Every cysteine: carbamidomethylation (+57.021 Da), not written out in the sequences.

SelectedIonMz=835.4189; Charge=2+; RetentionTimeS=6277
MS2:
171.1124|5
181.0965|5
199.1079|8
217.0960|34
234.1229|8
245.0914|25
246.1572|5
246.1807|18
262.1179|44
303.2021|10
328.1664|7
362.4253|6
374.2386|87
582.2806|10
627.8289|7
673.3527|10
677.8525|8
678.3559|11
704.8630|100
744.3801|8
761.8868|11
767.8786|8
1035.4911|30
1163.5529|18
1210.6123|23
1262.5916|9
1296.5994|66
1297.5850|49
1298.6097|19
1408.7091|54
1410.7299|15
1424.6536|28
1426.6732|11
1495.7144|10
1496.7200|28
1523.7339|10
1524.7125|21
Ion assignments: 171.1124: internal PT-CO; 181.0965: internal PT-H2O; 199.1079: internal PT; 234.1229: a2; 245.0914: b2-NH3; 246.1807: y2; 262.1179: b2; 303.2021: y3; 374.2386: y4; 582.2806: b10-H2O 2+; 673.3527: y7; 704.8630: y13 2+; 744.3801: y8; 761.8868: y14 2+; 1163.5529: b10-H2O; 1210.6123: y11; 1296.5994: b11; 1408.7091: y13; 1424.6536: b13; 1523.7339: b14
Candidate peptides: {"FNPTFYRAP(+15.99)ADAGVK": "more likely than not, 70%"}

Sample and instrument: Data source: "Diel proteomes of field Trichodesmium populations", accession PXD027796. Experimental condition: organism: Trichodesmium; material: colonies of mixed morphology; setting: open ocean surface, subtropical Atlantic; extract: SDS protein extract, tryptic digest. Enzymatic digestion was performed using trypsin. The peptides were measured on Q Exactive HF.